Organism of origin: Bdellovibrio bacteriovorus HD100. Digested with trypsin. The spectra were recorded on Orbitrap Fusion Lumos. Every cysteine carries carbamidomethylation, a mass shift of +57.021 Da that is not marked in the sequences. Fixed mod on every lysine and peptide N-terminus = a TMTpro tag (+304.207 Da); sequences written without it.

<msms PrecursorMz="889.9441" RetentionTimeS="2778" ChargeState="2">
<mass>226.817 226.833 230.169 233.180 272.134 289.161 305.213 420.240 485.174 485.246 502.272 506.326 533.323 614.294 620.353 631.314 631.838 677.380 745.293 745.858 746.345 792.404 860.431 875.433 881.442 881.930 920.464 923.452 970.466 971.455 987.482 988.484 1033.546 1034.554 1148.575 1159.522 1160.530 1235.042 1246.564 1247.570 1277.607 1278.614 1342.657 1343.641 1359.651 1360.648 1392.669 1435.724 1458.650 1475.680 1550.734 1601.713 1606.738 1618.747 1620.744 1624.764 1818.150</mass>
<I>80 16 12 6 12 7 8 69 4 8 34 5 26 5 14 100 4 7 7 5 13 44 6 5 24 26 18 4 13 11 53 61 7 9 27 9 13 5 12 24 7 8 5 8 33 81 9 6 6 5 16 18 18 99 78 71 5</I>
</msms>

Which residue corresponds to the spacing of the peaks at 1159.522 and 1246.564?
The separation is 87.042, consistent with serine (S) at residue mass 87.032.

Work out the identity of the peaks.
{"289.161": "y2 +NR", "502.272": "y4 +NV", "631.314": "y5 +E", "746.345": "y6 +D", "987.482": "y8 +QI", "1159.522": "y10 +GD", "1246.564": "y11 +S", "1359.651": "y12 +I", "420.240": "b1 +D", "533.323": "b2 +I", "620.353": "b3 +S", "677.380": "b4 +G", "792.404": "b5 +D", "920.464": "b6 +Q", "1033.546": "b7 +I", "1148.575": "b8 +D", "1277.607": "b9 +E", "272.134": "y2-NH3", "485.246": "y4-NH3", "614.294": "y5-NH3", "970.466": "y8-NH3", "305.213": "intact tag", "988.484": "y8 iso1", "1278.614": "b9 iso1"}

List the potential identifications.
DISGDQIDENVNR
ID confidence: 0.99